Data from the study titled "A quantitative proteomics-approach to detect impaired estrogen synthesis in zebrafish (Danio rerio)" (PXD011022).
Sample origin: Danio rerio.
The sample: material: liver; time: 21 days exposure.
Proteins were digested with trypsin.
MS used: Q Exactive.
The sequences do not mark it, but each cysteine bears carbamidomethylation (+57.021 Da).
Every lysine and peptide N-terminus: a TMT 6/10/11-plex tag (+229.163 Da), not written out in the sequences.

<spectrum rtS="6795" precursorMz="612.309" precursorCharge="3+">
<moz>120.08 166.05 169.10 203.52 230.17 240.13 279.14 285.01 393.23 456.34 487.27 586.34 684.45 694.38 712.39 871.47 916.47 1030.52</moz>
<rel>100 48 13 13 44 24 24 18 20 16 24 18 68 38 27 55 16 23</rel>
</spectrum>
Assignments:
  166.05 y_1 +M[Oxidation]
  279.14 y_2 +I
  393.23 b_1 +Y
  712.39 b_4 +FAT
  916.47 b_6 +FG
  1030.52 b_7 +N
  694.38 b_4-H2O
  169.10 PA internal
  240.13 PAA internal
  120.08 Imm-F
  230.17 intact tag
Leading candidate: YFATFGNLSSPAAIM[Oxidation] - probable, 90%
Mods: oxidation on M15; Formula: C82[13C]4H128N17[15N]O24S; Monoisotopic mass: 1833.9174 Da; Explained intensity: 64%; Bond coverage: 6 of 14; Cleavage: one end was not made by the enzyme